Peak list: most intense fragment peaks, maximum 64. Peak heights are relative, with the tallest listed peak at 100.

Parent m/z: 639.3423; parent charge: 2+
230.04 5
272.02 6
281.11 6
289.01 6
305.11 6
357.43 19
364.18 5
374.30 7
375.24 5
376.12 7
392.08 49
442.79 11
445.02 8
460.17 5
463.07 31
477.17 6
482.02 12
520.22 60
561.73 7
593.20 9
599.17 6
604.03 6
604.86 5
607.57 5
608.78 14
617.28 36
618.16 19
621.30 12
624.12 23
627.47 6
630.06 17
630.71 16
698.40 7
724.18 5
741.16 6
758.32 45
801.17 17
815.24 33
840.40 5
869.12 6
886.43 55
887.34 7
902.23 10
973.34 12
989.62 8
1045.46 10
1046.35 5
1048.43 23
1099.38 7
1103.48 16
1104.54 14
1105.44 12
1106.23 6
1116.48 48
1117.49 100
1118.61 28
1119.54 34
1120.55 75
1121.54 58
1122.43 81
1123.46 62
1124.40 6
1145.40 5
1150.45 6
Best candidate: [iTRAQ8plex]-SAGPPSTSNR (confidence 99%)
Mods: an iTRAQ 8-plex tag on the N-terminus
Calculated mass: 1276.6678 Da
Intensity explained: 37%
Bond coverage: 8 of 9
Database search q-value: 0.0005
Taxon: Saccharomyces cerevisiae
Precursor neutral mass: 1276.670 Da
Ion assignments: 289.01 is y2, 376.12 is y3, 477.17 is y4, 758.32 is y7, 815.24 is y8, 886.43 is y9, 392.08 is b1, 463.07 is b2, 520.22 is b3, 617.28 is b4, 801.17 is b6, 902.23 is b7, 989.62 is b8, 1103.48 is b9, 272.02 is y2-NH3, 460.17 is y4-NH3, 445.02 is b2-H2O, 599.17 is b4-H2O, 364.18 is a1, 630.06 is parent-H2O++, 618.16 is b4 isotope, 887.34 is y9 isotope, 1104.54 is b9 isotope

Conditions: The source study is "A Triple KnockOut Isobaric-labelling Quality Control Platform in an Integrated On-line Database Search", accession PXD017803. Taxon: Saccharomyces cerevisiae. Yeast digests labelled with TMTpro following the SL-TMT protocol; analysed on Orbitrap Fusion/Fusion Lumos by real-time search SPS-MS3 or high-resolution MS2. The proteins had been digested by trypsin. Peptide fragmentation: CID. MS2 resolution: low (0.5 m/z tolerance).